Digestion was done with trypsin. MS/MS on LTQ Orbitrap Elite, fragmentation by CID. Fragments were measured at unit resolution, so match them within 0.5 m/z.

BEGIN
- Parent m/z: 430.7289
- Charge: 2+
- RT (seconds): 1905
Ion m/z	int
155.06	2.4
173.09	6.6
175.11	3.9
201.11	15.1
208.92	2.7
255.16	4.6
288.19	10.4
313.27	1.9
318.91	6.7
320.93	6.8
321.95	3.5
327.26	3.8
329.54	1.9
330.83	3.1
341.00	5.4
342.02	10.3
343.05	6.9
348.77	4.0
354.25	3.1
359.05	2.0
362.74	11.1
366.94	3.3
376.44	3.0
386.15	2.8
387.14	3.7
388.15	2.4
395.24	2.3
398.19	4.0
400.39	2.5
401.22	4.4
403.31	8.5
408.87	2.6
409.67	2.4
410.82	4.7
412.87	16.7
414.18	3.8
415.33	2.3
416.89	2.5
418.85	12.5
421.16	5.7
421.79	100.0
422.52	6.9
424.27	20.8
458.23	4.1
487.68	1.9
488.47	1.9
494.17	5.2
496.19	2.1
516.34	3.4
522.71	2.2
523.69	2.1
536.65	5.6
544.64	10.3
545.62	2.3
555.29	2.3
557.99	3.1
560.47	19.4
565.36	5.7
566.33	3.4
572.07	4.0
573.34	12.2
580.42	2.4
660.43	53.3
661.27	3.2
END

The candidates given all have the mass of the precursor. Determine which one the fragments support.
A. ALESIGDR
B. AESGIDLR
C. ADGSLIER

Answer: B
Matches (b and y ions) = 3 for A, 10 for B and 4 for C.

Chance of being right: 0.99
Fragment ions: 175.11 y1, 201.11 b2, 288.19 b3 or y2, 327.26 b4-H2O, 403.31 y3, 421.79 prec-H2O²⁺, 458.23 b5, 516.34 y4, 573.34 b6 or y5, 660.43 y6, 661.27 y6 13C